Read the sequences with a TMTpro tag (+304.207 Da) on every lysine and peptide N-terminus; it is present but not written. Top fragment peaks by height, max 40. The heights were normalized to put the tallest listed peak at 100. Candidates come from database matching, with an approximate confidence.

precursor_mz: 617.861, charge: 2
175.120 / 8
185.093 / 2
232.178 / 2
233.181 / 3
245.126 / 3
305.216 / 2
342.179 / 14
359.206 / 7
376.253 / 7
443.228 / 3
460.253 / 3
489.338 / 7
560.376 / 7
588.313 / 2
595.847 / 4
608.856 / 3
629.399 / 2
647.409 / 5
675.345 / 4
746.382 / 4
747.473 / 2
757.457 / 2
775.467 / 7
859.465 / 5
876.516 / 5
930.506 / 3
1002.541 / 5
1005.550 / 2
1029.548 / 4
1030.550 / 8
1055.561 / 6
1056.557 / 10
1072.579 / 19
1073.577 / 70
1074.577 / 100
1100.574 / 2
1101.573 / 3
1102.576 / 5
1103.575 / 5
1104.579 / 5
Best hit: ALASQTPSR
Conf.: near certain
Modifications: only the fixed ones; Explained intensity: 28%; Bond coverage: 7 of 8; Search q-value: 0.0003; Protein: SH3 and multiple ankyrin repeat domains protein 3 (Shank3, Q4ACU6); Residues: 1119-1127; Neutral mass: 1233.707 Da; Residues whose order the peaks leave open: P7-S8
Interpreted peaks:
175.120 / 8 y1+
185.093 / 2 none
232.178 / 2 none
233.181 / 3 none
245.126 / 3 y2-NH3+
305.216 / 2 cleaved tag
342.179 / 14 y3-NH3+
359.206 / 7 y3+
376.253 / 7 b1+
443.228 / 3 y4-NH3+
460.253 / 3 y4+
489.338 / 7 b2+
560.376 / 7 b3+
588.313 / 2 y5+
595.847 / 4 none
608.856 / 3 precursor-H2O++
629.399 / 2 b4-H2O+
647.409 / 5 b4+
675.345 / 4 y6+
746.382 / 4 y7+
747.473 / 2 a5+
757.457 / 2 b5-H2O+
775.467 / 7 b5+
859.465 / 5 y8+
876.516 / 5 b6+
930.506 / 3 none
1002.541 / 5 none
1005.550 / 2 none
1029.548 / 4 none
1030.550 / 8 none
1055.561 / 6 none
1056.557 / 10 none
1072.579 / 19 none
1073.577 / 70 none
1074.577 / 100 none
1100.574 / 2 none
1101.573 / 3 none
1102.576 / 5 none
1103.575 / 5 none
1104.579 / 5 none

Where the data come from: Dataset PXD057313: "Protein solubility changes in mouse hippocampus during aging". Taxon: Mus musculus. Sample conditions: run type: fraction series; material: hippocampus; fraction: 40. Proteolytic enzyme: trypsin. MS instrument: Orbitrap Exploris 480 | fragmentation: HCD.